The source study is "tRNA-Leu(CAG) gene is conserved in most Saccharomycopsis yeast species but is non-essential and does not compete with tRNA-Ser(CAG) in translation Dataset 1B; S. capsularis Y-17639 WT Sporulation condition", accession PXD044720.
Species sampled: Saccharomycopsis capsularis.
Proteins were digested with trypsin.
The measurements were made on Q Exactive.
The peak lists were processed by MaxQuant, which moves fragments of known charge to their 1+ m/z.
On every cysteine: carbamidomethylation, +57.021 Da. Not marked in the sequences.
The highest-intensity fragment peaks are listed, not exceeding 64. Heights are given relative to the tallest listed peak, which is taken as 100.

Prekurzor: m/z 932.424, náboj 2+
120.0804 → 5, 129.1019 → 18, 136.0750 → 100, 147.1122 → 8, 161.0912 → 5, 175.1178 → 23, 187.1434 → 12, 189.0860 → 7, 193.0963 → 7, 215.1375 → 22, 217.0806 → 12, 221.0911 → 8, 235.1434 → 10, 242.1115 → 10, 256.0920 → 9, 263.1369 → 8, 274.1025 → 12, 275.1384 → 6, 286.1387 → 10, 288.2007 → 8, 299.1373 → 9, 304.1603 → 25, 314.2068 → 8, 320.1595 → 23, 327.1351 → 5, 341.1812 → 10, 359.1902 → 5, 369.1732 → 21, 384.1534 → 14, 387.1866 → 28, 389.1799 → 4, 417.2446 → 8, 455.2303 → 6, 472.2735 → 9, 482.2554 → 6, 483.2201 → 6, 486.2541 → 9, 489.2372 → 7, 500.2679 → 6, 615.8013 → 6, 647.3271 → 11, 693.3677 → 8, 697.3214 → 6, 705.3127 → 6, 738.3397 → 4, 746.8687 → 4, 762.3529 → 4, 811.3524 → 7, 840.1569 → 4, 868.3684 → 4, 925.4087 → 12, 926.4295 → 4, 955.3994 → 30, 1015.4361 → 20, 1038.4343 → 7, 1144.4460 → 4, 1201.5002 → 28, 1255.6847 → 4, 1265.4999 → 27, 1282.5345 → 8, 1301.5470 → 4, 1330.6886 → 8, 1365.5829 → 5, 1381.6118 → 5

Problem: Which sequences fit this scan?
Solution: VGYYVNNEYDTEELR - 99%

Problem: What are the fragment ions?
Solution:
175.12	y1
288.20	y2
417.24	y3
647.33	y5
762.35	y6
925.41	y7
1282.53	y10
1381.61	y11
320.16	b3
483.22	b4
1265.50	y10-NH3
1301.55	b11-NH3
129.10	a2
384.15	internal GYY
136.08	Imm-Y

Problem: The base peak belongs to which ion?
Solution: The peak at m/z 136.0750 is Imm-Y: the immonium ion of tyrosine.

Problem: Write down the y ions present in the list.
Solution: y1, y2, y3, y5, y6, y7, y10 and y11.